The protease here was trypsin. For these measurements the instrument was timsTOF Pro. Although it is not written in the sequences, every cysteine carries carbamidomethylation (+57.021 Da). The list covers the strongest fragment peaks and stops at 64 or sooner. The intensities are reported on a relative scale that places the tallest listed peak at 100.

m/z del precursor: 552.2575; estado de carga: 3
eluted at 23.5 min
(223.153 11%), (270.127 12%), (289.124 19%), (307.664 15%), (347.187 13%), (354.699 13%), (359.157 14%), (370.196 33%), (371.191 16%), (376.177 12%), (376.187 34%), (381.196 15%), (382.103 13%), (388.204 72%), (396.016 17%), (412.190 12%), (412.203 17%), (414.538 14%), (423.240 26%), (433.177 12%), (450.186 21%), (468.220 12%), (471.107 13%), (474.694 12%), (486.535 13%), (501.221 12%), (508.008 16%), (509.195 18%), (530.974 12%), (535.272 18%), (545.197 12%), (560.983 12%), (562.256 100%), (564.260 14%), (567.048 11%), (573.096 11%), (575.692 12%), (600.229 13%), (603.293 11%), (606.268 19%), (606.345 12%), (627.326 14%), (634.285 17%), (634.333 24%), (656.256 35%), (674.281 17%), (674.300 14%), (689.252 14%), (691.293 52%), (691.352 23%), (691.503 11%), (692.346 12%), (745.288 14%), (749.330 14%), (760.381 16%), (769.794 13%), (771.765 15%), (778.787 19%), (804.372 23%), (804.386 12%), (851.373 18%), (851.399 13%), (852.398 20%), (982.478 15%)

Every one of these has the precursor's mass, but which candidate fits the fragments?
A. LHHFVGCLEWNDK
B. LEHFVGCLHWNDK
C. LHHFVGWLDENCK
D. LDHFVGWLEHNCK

The answer is A.

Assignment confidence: 0.99
Peak annotations: 376.187 y3, 562.256 y4, 691.293 y5, 804.386 y6, 634.285 y10(2+), 388.204 b3, 535.272 b4, 634.333 b5, 691.352 b6, 851.399 b7, 359.157 y3-17, 674.281 y5-17, 370.196 b3-18, 223.153 a2, 606.345 a5, 545.197 internal EWND